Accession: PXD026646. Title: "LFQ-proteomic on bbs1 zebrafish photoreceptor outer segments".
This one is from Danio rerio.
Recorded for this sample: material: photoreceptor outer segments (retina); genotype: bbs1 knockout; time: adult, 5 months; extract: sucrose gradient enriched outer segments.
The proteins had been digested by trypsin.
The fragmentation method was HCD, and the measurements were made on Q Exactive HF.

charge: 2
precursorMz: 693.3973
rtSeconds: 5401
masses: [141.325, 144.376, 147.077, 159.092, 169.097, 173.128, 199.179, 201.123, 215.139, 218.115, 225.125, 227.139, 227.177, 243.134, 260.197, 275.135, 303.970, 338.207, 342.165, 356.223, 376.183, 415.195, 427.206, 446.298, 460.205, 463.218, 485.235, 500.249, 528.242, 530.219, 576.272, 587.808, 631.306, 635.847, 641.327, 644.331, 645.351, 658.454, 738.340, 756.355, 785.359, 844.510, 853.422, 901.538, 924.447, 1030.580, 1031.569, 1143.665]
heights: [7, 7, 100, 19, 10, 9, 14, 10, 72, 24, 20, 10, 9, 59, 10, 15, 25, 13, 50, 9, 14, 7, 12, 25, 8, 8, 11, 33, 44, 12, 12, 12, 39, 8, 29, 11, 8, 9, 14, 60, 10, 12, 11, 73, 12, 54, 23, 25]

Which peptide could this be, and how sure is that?
ELLEGGELVSVLK [0.99]

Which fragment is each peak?
901.538 y9; 215.139 a2; 243.134 b2; 1030.580 y10; 446.298 y4; 1143.665 y11; 225.125 b2-H2O; 338.207 b3-H2O; 844.510 y8; 260.197 y2; 658.454 y6

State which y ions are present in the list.
y2, y4, y6, y8, y9, y10 and y11.

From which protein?
Glutaredoxin 3 (glrx3, Q5XJ54), residues 311 to 323.